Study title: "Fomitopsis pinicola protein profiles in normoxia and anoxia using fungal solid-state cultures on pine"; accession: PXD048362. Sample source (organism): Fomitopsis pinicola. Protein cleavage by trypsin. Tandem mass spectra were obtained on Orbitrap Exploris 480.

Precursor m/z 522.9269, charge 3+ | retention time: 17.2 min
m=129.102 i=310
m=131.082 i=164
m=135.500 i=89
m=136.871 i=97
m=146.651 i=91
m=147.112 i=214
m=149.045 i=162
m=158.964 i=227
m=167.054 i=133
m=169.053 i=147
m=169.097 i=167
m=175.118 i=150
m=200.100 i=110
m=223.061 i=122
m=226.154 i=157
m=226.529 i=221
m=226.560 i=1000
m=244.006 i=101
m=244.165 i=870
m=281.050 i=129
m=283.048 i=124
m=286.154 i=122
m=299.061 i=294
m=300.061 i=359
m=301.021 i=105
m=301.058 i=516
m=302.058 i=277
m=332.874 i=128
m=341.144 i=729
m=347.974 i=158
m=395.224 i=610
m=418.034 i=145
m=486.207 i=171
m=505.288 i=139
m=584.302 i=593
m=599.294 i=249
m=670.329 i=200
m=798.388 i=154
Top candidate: AYHNIAQNAPAGDPK
Probability correct: 99%
Mods: none
Molecular formula: C68H103N21O22
Monoisotopic mass: 1565.7587 Da
Bonds covered: 7 of 14
Source protein: T-complex protein 1 subunit alpha (FOMPIDRAFT_1021074, S8ELA9)
Location: 474-488
Precursor neutral mass: 1565.759 Da
Annotated peaks:
129.10: y1-18
147.11: y1
226.15: y2-18
244.17: y2
341.14: PAGD internal
486.21: b4
584.30: y6
599.29: b5
670.33: b6
798.39: b7